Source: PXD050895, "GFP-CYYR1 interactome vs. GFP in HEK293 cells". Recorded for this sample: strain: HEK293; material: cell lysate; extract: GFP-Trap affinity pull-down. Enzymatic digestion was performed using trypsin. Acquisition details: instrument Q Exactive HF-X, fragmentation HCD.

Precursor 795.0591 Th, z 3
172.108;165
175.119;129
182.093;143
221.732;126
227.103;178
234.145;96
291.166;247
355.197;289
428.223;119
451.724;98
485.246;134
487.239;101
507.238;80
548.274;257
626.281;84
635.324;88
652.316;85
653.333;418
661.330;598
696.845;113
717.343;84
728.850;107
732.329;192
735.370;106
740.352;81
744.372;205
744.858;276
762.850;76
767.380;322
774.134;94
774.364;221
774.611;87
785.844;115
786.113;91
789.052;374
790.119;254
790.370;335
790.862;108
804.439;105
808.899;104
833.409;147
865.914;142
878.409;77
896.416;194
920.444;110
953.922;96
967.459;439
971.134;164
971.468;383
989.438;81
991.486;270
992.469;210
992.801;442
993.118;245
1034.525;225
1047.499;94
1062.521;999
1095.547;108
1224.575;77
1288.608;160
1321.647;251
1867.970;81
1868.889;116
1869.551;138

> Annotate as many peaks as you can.
y2 234.145, y3 291.166, y4 428.223, y5 485.246, y7 653.333, y8 767.380, y9 896.416, y10 967.459, y11 1095.547, y12 1224.575, y13 1321.647, y13^2 661.330, y14^2 696.845, b4 548.274, b7 833.409, b8 920.444, b9 991.486, b10 1062.521, b12 1288.608, b14^2 744.372, b15^2 808.899, b16^2 865.914, y7-H2O 635.324, y9-H2O 878.409, y13-H2O^2 652.316, b8-H2O^2 451.724, b9-H2O^2 487.239, b14-H2O^2 735.370, a10 1034.525, p-H2O^3 789.052, internal PE 227.103, internal PEK 355.197

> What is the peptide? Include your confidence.
LYDRDVASAAPEKAENPAGHGSK
Estimated confidence: 99%
Alternative assignments: -

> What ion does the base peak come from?
What appears at m/z 1062.521 is b10, namely the first 10 residues (LYDRDVASAA), charge 1+.

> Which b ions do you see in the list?
b4, b7, b8, b9, b10, b12, b14, b15 and b16.

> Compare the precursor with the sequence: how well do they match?
-0.4 ppm, based on a calculated m/z of 795.0594.